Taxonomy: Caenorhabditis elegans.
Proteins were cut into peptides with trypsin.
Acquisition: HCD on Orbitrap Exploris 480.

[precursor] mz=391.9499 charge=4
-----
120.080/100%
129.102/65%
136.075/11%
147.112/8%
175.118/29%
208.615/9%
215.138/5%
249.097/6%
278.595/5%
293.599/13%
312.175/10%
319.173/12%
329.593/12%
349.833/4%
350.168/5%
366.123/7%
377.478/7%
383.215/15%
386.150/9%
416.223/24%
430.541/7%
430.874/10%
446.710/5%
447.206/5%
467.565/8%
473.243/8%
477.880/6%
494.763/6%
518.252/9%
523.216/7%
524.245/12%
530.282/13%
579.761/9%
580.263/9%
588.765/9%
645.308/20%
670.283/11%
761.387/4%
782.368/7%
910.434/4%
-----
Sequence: FKIEHQHDFAHR (99%)
Modified residues: none; Monoisotopic mass: 1563.7695 Da; Mass error: +0.6 ppm; Backbone bonds with an ion: 11 of 11; Measured neutral mass: 1563.770 Da; Residues whose order the peaks leave open: none
Ion assignments:
m/z 120.080: immonium F
m/z 175.118: y1+
m/z 645.308: y5+
m/z 383.215: y3+
m/z 530.282: y4+
m/z 524.245: y8++
m/z 319.173: b5-H2O++
m/z 312.175: y2+
m/z 430.874: y10+++ iso1
m/z 588.765: y9++
m/z 580.263: y9-H2O++ iso1
m/z 579.761: y9-H2O++
m/z 518.252: b8++
m/z 473.243: y11+++
m/z 782.368: y6+
m/z 430.541: y10+++
m/z 447.206: y7-NH3++
m/z 350.168: y8+++ iso1
m/z 446.710: y7-H2O++
m/z 910.434: y7+
m/z 349.833: y8+++